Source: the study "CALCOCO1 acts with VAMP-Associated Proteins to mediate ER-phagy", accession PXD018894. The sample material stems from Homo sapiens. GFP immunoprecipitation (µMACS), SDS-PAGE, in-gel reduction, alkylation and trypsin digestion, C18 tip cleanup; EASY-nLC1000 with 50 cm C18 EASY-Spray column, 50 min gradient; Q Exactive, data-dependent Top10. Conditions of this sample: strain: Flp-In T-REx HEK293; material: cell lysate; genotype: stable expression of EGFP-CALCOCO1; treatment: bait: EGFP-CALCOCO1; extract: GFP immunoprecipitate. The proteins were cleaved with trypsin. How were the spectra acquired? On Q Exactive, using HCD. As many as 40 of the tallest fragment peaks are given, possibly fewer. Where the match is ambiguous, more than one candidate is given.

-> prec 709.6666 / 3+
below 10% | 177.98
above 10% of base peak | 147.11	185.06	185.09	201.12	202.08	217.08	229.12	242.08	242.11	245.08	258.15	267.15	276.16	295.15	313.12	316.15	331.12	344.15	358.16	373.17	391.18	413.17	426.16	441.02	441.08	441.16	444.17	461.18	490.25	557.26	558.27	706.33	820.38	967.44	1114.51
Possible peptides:
  [+42.0106]-AAGSDLLDEVFFNSEVDEK (very high, 99%)
Modified residues: acetylation on the N-terminus
Calculated monoisotopic mass: 2125.9692 Da
Matched intensity: 84%
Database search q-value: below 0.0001
Protein's organism: Homo sapiens
Explained peaks: 185.09 = b2; 967.44 = y8; 331.12 = internal NSE; 391.18 = y3; 820.38 = y7; 313.12 = internal NSE-H2O; 1114.51 = y9; 245.08 = internal DE; 242.11 = b3; 258.15 = y2-H2O; 444.17 = b5; 201.12 = internal DL-CO; 490.25 = y4; 229.12 = internal DL; 426.16 = b5-H2O; 557.26 = b6; 706.33 = y6; 344.15 = internal DEV; 276.16 = y2; 147.11 = y1; 217.08 = internal SE; 358.16 = internal LDE; 202.08 = internal NS; 373.17 = y3-H2O; 316.15 = internal SDL; 295.15 = internal FF; 267.15 = internal FF-CO